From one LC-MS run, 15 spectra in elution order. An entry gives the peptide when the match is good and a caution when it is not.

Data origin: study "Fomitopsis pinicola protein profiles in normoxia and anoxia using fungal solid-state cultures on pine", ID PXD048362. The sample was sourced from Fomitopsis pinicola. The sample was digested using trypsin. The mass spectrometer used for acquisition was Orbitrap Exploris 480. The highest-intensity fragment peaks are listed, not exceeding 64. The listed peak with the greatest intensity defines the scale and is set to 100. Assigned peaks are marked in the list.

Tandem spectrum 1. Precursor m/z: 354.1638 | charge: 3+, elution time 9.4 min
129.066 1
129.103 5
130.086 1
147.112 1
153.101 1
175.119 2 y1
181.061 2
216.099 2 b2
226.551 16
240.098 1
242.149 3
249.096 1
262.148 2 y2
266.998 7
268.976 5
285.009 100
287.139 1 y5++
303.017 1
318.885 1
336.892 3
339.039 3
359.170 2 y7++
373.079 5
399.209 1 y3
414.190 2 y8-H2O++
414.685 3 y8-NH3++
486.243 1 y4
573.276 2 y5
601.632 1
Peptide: SQQGSSSHSR
Confidence: 90%
Formula: C39H65N17O18 | Monoisotopic mass: 1059.4693 Da | Mass error: +0.2 ppm | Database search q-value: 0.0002 | Measured neutral mass: 1059.470 Da

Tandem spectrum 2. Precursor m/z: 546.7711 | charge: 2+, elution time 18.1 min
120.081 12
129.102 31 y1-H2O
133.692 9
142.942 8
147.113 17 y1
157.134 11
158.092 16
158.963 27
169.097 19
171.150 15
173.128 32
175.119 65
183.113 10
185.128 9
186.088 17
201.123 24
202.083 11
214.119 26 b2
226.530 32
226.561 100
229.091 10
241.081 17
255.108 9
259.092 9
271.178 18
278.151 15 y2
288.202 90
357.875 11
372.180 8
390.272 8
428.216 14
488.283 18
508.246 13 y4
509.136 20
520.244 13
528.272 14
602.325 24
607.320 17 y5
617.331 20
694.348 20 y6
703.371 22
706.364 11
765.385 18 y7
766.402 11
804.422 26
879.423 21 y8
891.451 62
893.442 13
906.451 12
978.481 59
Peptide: VNNASVTEMK
Confidence: 90%
Formula: C44H77N13O17S | Monoisotopic mass: 1091.5281 Da | Mass error: -0.4 ppm | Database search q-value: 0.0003 | Measured neutral mass: 1091.528 Da
Likely co-fragmented peptide: LSSTTNAEIR, 2+, precursor 546.29. Ions: y1 175.119, b2 201.123, y2 288.202, y4 488.283, y5 602.325, y7 804.422, y8 891.451

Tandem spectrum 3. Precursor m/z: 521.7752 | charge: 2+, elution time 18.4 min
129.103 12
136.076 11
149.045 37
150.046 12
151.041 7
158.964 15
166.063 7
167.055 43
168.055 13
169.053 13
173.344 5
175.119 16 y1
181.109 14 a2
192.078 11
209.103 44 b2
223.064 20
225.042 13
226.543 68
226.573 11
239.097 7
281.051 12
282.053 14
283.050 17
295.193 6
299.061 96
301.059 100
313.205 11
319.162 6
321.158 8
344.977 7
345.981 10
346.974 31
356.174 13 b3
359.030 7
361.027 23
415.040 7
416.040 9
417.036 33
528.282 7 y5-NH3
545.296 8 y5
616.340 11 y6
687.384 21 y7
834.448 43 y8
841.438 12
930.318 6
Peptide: AHFAAPSSVR
Confidence: 99%
Formula: C46H71N15O13 | Monoisotopic mass: 1041.5356 Da | Mass error: +0.3 ppm | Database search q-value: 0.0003 | Measured neutral mass: 1041.536 Da

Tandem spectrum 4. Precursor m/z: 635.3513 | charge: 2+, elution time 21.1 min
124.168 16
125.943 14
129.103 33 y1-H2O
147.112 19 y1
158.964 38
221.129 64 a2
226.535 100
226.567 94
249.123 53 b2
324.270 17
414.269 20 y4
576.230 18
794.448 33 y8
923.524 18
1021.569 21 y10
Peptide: TFVQGSHVAPVK
Confidence: 90%
Formula: C58H92N16O16 | Monoisotopic mass: 1268.6877 Da | Mass error: +0.3 ppm | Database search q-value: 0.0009 | Measured neutral mass: 1268.688 Da

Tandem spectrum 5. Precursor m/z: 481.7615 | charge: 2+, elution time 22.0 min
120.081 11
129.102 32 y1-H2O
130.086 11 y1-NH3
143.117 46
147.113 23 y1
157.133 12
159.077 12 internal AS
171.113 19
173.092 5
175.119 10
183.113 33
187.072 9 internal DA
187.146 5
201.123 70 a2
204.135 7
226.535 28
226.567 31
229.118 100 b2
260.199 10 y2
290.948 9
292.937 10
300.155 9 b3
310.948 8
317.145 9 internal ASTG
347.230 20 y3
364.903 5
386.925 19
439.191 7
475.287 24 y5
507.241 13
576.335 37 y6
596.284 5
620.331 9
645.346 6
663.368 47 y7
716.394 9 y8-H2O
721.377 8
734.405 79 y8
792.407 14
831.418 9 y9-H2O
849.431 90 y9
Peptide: LDASTGASLK
Confidence: 99%
Formula: C40H71N11O16 | Monoisotopic mass: 961.5080 Da | Mass error: +0.4 ppm | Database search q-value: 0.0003 | Measured neutral mass: 961.508 Da

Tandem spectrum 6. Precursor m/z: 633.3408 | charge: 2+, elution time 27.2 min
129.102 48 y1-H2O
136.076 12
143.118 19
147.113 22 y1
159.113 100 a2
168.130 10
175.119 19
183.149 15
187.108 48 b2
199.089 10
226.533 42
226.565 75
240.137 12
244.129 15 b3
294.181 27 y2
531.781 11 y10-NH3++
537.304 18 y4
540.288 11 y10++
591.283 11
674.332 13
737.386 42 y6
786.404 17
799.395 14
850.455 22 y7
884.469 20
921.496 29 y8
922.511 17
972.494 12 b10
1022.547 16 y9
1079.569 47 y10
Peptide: SVGTAIAEKDFK
Confidence: 99%
Formula: C56H92N14O19 | Monoisotopic mass: 1264.6663 Da | Mass error: +0.6 ppm | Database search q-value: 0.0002 | Measured neutral mass: 1264.667 Da

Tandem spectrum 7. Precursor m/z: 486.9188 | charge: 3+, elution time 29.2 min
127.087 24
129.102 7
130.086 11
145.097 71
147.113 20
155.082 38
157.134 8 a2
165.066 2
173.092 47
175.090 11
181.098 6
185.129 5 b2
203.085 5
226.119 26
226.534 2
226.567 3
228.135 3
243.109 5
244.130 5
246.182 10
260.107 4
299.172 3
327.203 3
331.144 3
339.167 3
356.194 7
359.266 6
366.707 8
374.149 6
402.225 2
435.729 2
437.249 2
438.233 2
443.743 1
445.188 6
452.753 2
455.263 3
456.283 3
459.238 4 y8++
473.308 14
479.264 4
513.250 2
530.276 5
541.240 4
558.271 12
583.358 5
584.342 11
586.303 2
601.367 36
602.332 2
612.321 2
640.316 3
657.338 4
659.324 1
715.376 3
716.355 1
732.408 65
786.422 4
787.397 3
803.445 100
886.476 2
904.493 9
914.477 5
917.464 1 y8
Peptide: LALEDPDKESVSR
Confidence: 60%
Measured neutral mass: 1457.735 Da

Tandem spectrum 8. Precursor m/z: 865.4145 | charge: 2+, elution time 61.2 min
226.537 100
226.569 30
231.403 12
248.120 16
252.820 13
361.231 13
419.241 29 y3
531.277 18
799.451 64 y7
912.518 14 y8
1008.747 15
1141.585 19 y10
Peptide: MEAQENDLPPSVPFR
Confidence: 90%
Formula: C75H116N20O25S | Monoisotopic mass: 1728.8141 Da | Mass error: +0.2 ppm | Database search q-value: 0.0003 | Measured neutral mass: 1728.814 Da

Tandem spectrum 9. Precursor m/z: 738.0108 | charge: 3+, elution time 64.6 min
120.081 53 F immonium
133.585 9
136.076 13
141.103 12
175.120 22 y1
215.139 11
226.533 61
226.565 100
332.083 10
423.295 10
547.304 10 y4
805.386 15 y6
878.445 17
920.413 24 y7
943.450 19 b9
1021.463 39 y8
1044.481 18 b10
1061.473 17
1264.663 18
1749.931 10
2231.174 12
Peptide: SDARPTSLDTFTDEEQMLR
Confidence: 90%
Formula: C91H146N26O36S | Monoisotopic mass: 2211.0114 Da | Mass error: -0.4 ppm | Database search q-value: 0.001 | Measured neutral mass: 2211.011 Da

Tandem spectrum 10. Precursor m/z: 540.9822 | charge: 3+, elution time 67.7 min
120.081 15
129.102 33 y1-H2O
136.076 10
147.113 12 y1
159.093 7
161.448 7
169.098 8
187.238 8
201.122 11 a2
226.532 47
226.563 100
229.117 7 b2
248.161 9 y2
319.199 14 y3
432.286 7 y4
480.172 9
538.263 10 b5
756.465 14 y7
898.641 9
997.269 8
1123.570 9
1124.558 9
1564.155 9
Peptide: LDTAHILTPNLLATK
Confidence: 99%
Formula: C73H125N19O22 | Monoisotopic mass: 1619.9247 Da | Mass error: +0.1 ppm | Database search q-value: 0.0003 | Measured neutral mass: 1619.925 Da

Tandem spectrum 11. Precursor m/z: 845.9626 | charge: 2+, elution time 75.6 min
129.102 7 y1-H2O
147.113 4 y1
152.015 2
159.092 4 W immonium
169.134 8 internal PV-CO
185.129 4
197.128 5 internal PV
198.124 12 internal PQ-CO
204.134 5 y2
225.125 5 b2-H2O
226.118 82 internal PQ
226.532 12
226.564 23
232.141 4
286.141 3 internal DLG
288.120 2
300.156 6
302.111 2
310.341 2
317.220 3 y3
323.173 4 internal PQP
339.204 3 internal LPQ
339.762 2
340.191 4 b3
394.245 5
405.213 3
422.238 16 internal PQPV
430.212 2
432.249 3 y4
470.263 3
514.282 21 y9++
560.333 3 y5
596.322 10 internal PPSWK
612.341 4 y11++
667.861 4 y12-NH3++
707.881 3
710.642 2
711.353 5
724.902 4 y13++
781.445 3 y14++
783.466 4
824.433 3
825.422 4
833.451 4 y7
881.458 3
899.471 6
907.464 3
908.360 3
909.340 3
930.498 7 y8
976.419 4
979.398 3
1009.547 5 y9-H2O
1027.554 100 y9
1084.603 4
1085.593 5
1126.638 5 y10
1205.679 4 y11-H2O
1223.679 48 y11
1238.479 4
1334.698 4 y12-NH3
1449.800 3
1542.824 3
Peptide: (ac)-SLPQPVPPSWKDLGK
Confidence: 99%
Formula: C79H123N19O22 | Monoisotopic mass: 1689.9090 Da | Mass error: +1.0 ppm | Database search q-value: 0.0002 | Measured neutral mass: 1689.911 Da
Likely co-fragmented peptide: IADVALAYAAAGAHC(cam)VAPSDMMDGR, 3+, precursor 845.06. Ions: b2 185.129, y2 232.141, b3 300.156, b5 470.263, y8 908.360, y9 979.398

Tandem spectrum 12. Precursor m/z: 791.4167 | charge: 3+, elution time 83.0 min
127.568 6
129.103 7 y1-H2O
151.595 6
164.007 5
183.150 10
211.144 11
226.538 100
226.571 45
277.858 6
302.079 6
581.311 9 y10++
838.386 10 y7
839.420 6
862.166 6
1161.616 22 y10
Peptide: KAIADVEDQLQPLLAQYEAEK
Confidence: 60%
Measured neutral mass: 2371.228 Da

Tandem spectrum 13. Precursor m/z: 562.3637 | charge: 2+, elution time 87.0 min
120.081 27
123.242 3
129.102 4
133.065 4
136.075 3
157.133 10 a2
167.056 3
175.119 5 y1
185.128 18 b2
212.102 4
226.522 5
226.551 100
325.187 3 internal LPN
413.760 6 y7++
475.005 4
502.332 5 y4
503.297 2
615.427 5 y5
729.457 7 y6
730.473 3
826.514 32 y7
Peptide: ALLPNLLTLR
Confidence: 99%
Formula: C52H94N14O13 | Monoisotopic mass: 1122.7125 Da | Mass error: +0.3 ppm | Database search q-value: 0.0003 | Measured neutral mass: 1122.713 Da

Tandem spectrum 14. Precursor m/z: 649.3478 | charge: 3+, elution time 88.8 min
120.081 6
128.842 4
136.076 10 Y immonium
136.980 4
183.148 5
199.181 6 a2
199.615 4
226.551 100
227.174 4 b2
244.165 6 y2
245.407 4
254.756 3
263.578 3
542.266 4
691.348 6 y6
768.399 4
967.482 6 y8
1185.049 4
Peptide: ILEGEPIQVYLSTMQPK
Confidence: 90%
Formula: C88H144N20O27S | Monoisotopic mass: 1945.0231 Da | Mass error: -0.8 ppm | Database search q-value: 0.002 | Measured neutral mass: 1945.022 Da

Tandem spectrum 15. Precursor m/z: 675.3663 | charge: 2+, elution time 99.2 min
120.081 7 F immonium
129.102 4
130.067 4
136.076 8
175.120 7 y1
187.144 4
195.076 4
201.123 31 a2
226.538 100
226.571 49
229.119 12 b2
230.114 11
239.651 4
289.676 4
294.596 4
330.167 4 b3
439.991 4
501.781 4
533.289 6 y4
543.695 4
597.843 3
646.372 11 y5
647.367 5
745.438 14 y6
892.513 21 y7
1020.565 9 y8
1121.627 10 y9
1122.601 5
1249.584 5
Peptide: DITQFVLNLMR
Confidence: 99%
Formula: C60H100N16O17S | Monoisotopic mass: 1348.7173 Da | Mass error: +0.5 ppm | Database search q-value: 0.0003 | Measured neutral mass: 1348.718 Da